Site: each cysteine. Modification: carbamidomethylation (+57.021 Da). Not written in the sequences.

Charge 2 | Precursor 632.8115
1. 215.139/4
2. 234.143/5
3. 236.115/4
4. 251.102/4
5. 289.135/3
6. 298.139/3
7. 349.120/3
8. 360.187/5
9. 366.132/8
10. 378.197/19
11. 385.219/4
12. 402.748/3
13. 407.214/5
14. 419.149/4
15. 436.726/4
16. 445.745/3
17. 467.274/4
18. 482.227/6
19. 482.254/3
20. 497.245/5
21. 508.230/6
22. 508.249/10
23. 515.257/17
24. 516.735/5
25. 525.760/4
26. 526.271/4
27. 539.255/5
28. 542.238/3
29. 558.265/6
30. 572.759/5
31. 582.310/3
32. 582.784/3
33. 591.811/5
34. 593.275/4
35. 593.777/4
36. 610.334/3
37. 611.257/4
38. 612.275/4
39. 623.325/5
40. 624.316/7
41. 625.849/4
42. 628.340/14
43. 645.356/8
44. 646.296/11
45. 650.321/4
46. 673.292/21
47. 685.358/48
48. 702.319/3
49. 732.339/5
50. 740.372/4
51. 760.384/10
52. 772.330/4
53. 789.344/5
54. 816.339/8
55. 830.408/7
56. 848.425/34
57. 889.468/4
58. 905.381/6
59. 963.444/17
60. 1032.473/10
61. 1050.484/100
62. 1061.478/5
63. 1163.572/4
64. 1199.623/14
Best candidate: TLSDYGLHSGSK (0.99)
Formula: C54H85N15O20; Monoisotopic mass: 1263.6095 Da; Precursor mass error: -0.9 ppm; Explained intensity: 54%; Cleavages seen: 9 of 11; Precursor neutral mass: 1263.608 Da; Order taken from the database: S9-G10, S11-K12
Interpreted peaks:
215.139  b2
234.143  y2
360.187  y4-H2O
378.197  y4
482.227  y9(2+)
497.245  y5-H2O
515.257  y5
516.735  y10-H2O(2+)
610.334  y6-H2O
628.340  y6
685.358  y7
830.408  y8-H2O
848.425  y8
963.444  y9
1032.473  y10-H2O
1050.484  y10
1163.572  y11

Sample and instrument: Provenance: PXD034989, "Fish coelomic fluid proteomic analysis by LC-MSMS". Proteolysis: trypsin. Instrument used: timsTOF Pro.